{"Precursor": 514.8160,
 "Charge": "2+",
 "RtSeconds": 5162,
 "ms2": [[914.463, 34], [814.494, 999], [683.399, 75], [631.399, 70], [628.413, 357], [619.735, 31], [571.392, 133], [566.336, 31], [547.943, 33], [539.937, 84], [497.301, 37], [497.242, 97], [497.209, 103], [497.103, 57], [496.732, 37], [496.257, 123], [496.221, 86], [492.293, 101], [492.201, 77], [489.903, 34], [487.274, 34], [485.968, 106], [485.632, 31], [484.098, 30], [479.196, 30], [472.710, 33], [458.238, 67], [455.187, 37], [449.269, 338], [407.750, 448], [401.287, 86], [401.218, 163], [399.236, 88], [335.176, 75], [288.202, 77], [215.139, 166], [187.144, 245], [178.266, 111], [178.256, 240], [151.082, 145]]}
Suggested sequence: TLWGGLLRL (99%)
Mods: none
Chemical formula: C49H81N13O11
Calculated monoisotopic mass: 1027.6179 Da
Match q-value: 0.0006
From protein: Transmembrane protein 9B (TMEM9B, Q9NQ34)
Position in protein: 3-11
Observed mass: 1027.617 Da
Ions assigned:
187.144	a2
215.139	b2
288.202	y2
399.236	y7-NH3^2+
401.218	b3
401.287	y3
407.750	y7^2+
449.269	b8^2+
458.238	b4
571.392	y5
628.413	y6
814.494	y7

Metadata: In terms of species, the sample is from Homo sapiens. Recorded for this sample: material: brain tumor tissue; clinical group: medulloblastoma; extract: HLA class I immunoprecipitation (W6/32). Enzyme field: none; sample not digested. Acquisition: CID on Orbitrap Fusion Lumos.